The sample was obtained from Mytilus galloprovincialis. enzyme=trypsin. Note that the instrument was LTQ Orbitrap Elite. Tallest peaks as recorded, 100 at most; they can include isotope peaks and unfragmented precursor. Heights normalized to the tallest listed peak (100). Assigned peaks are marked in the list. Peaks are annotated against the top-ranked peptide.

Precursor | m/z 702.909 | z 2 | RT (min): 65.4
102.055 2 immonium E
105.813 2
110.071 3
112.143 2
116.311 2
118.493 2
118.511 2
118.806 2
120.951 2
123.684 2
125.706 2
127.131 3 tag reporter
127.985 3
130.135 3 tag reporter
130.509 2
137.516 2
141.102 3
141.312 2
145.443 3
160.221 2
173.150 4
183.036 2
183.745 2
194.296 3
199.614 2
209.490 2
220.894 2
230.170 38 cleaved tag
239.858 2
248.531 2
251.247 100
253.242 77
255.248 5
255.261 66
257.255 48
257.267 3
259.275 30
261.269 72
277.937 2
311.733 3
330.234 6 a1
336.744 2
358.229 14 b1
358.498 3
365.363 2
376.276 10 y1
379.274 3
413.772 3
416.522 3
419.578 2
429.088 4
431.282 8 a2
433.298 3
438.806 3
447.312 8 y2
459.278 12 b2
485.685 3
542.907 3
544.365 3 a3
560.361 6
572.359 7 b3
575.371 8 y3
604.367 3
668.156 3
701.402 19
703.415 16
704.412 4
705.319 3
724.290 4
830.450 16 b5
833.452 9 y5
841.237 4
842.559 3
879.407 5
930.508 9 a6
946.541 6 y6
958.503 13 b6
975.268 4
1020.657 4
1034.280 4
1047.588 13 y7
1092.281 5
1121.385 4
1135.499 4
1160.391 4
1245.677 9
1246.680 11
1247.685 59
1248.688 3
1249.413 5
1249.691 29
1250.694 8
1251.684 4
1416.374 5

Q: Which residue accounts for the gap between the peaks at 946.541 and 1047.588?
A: That is a gap of 101.047, so it matches threonine (T) (residue mass 101.048).

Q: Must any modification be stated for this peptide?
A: Yes, it is modified: a TMT 6/10/11-plex tag on the N-terminus and a TMT 6/10/11-plex tag on K8.

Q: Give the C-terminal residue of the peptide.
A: Lysine, K.

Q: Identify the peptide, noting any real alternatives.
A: (+229.16)-QTLEEQAK(+229.16) [0.95]

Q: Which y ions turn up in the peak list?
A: y1, y2, y3, y5, y6 and y7.

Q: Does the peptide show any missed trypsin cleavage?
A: No, none.